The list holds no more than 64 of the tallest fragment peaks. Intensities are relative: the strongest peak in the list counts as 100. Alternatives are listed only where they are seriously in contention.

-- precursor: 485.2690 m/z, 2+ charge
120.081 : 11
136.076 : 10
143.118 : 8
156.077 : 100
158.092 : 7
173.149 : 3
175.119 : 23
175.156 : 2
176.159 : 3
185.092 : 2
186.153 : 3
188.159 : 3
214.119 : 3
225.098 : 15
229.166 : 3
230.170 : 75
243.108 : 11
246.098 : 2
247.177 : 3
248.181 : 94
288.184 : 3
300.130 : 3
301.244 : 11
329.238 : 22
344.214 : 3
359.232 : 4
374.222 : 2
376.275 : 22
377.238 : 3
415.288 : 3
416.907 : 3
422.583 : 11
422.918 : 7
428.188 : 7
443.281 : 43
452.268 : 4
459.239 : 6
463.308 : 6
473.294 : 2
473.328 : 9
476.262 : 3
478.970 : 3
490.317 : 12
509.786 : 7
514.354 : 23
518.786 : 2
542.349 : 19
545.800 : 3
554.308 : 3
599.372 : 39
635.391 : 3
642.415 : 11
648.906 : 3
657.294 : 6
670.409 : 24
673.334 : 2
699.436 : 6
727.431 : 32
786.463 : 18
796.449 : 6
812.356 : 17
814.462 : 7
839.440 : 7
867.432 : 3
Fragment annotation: 156.077 -> y1; 230.170 -> tag ion; 443.281 -> b2; 599.372 -> b4; 727.431 -> b6; 670.409 -> b5; 514.354 -> a3; 329.238 -> b1; 542.349 -> b3; 786.463 -> a7; 225.098 -> y2-H2O; 642.415 -> a5; 301.244 -> a1; 243.108 -> y2; 814.462 -> b7; 428.188 -> y5; 796.449 -> b7-H2O; 699.436 -> a6; 476.262 -> precursor-H2O²⁺; 415.288 -> a2; 300.130 -> y3; 214.119 -> int(NV)
Likeliest peptide: (+229.16)-VNVGAGSH
Confidence in the match: 99%
Molecular formula: C38[13C]4H69N12[15N]O13
Theoretical neutral mass: 968.5242 Da
Explained intensity: 59%
Protein's organism: Homo sapiens
Order not shown by the fragments: none

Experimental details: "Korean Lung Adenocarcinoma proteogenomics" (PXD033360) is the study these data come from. The sample comes from Homo sapiens. Sample conditions: material: lung tissue; clinical group: never-smoker lung adenocarcinoma without EGFR or ALK alteration; extract: tryptic peptides, high-pH reversed-phase fraction, global proteome; fraction: 10. The protein sample was treated with trypsin for digestion. Spectra were acquired by HCD fragmentation; the instrument was Q Exactive.